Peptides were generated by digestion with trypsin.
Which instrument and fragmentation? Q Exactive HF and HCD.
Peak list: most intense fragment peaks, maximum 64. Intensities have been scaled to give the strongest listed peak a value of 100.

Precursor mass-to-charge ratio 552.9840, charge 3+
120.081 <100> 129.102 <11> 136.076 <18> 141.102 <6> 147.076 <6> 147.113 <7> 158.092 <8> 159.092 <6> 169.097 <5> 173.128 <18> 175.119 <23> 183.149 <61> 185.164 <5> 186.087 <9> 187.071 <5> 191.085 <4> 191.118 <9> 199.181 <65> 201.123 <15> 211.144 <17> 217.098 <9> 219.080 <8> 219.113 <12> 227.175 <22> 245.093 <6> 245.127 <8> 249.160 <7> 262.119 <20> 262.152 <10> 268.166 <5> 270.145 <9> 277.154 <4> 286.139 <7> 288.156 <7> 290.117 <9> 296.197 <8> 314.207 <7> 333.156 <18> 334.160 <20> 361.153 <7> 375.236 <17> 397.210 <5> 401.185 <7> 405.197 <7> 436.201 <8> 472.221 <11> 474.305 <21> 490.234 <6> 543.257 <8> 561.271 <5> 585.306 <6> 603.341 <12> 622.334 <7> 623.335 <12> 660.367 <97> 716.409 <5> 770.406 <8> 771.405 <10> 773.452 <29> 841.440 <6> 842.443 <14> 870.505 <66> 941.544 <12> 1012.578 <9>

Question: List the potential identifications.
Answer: IISLSMAAPIGEVISR (confident, 99%)

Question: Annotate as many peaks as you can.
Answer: y6 at 660.367; y8 at 870.505; a2 at 199.181; int PI-CO at 183.149; y7 at 773.452; y1 at 175.119; b2 at 227.175; y4 at 474.305; int IS-CO at 173.128; int PI at 211.144; y3 at 375.236; int IS at 201.123; y9 at 941.544; y5 at 603.341; y2 at 262.152; int SMA at 290.117; int SLS-H2O at 270.145; y10 at 1012.578; y1-NH3 at 158.092; b3-H2O at 296.197; int SM at 219.080; y2-NH3 at 245.127; int GEV at 286.139; int SMAA at 361.153; b3 at 314.207; int SLS at 288.156; int AP-CO at 141.102; int PIG at 268.166; int PIGE at 397.210; int GE at 187.071; b7 at 716.409; int AP at 169.097; int SM-CO at 191.085

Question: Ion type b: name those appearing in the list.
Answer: b2, b3 and b7.

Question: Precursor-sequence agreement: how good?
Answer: Calculated m/z 552.9833 implies an error of +1.3 ppm.

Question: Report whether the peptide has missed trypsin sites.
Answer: It has none.